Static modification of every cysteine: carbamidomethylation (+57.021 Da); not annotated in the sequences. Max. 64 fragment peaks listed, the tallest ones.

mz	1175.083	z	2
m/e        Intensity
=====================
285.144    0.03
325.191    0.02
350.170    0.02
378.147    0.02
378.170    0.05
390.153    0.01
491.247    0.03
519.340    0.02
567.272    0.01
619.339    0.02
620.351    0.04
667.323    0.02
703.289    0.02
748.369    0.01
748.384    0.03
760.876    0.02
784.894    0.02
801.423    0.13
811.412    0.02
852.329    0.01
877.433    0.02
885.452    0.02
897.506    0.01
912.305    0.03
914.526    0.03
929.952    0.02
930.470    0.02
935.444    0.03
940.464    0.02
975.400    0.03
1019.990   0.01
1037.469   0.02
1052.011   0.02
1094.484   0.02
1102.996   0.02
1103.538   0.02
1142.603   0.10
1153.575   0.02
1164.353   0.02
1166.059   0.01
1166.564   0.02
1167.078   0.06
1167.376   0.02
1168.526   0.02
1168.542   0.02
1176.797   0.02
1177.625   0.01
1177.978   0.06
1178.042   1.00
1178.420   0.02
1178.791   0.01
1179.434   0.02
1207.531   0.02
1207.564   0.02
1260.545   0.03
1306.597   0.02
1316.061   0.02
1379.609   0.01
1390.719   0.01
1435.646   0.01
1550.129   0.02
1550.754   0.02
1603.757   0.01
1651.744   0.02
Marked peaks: 801.423 = y7, 914.526 = y8 +L, 1142.603 = y10 +NN, 929.952 = y16^2+, 378.170 = b3 +TFE, 491.247 = b4 +L, 619.339 = b5 +K, 748.384 = b6 +E, 877.433 = b7 +E, 1037.469 = b8 +C, 1094.484 = b9 +G, 1207.564 = b10 +I, 1435.646 = b12 +NN, 935.444 = b16-H2O^2+, 350.170 = a3, 1166.059 = precursor-H2O^2+, 1166.564 = precursor-NH3^2+
Top candidate: TFELKEECGINNLPNQIMAK [0.99]
Calculated mass: 2348.1505 Da | Explained intensity: 23% | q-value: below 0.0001 | Stretches of unproven order: T1-E3, P14-K20

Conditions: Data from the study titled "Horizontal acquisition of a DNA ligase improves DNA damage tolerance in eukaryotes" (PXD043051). The specimen is from Adineta vaga. Experimental condition: material: whole animal soluble protein extract. Cleaved with trypsin. Spectrometer: timsTOF Pro.